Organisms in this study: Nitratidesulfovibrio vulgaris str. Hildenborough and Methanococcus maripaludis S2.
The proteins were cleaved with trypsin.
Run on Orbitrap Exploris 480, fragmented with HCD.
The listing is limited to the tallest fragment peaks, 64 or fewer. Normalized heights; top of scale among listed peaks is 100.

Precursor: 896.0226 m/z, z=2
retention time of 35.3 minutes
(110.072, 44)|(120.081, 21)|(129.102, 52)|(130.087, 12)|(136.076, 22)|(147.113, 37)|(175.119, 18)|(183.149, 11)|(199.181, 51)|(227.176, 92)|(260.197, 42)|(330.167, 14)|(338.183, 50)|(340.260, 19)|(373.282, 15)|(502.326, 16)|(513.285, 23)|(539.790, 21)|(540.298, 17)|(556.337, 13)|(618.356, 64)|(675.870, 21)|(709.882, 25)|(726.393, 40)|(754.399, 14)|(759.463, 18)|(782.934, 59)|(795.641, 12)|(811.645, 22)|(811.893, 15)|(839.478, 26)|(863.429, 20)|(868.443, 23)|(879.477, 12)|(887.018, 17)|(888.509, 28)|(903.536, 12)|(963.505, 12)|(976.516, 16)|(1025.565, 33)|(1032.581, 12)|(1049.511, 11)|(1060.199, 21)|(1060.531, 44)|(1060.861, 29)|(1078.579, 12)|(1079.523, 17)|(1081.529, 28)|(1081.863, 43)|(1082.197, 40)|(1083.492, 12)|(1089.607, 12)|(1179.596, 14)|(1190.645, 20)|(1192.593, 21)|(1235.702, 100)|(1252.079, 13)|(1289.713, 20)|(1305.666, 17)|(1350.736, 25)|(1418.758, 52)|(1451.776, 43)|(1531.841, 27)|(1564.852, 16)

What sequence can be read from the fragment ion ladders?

The precursor m/z of 896.0226 at charge 2+ translates to a neutral mass of 1790.031 Da.

From a start of water plus a proton (19.018), the y ions read from the C-terminal end:
y1 147.113: +128.095 = K
y2 260.197: +113.084 = L/I
y3 373.282: +113.085 = L/I
y4 502.326: +129.044 = E
y? 759.463: +257.137 = a gap consistent with E + K, or R + T
y? 888.509: +129.046 = E
y? 1025.565: +137.056 = H
y? 1235.702: +210.137 = a gap consistent with L/I + P
y? 1350.736: +115.034 = D
y? 1451.776: +101.040 = T
y? 1564.852: +113.076 = L/I
Last y ion to MH+: 226.19 = maybe L/I + L/I

The b ladder begins at 1.007 (a proton) and is read from the N-terminus:
b2 227.176: +226.169 = maybe L/I + L/I
b3 340.260: +113.084 = L/I
b5 556.337: +216.077 = a gap consistent with C + L/I, or D + T, or E + S
b? 903.536: +347.199 = a gap that this step does not resolve
b? 1032.581: +129.045 = E
b? 1190.645: +158.064 = a gap consistent with A + S, or G + T
b? 1289.713: +99.068 = V
b? 1418.758: +129.045 = E
b? 1531.841: +113.083 = L/I
Between the last b ion and the whole peptide (MH+ - H2O): 241.19 = a gap consistent with K + L/I

Combined: <gap 226.169>LTD<gap 210.137>HE<gap 158.064>VELLK. These steps give only the mass of each gap. Each L may be isoleucine.

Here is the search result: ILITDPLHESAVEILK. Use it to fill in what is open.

226.169 = IL (calculated 226.168)
210.137 = PL (calculated 210.137)
158.064 = SA (calculated 158.069)
Total: 1790.019 Da calculated, 1790.031 Da from the precursor.

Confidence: high, 99%
Fragment annotation: {"147.11": "y1", "260.20": "y2", "373.28": "y3", "502.33": "y4", "759.46": "y7", "888.51": "y8", "1025.57": "y9", "513.29": "y9++", "1235.70": "y11", "618.36": "y11++", "1350.74": "y12", "675.87": "y12++", "1451.78": "y13", "726.39": "y13++", "1564.85": "y14", "782.93": "y14++", "839.48": "y15++", "227.18": "b2", "340.26": "b3", "556.34": "b5", "903.54": "b8", "1032.58": "b9", "1190.65": "b11", "1289.71": "b12", "1418.76": "b13", "709.88": "b13++", "1531.84": "b14", "129.10": "y1-H2O", "130.09": "y1-NH3", "199.18": "a2", "887.02": "prec-H2O++", "330.17": "ITD internal", "110.07": "immonium H"}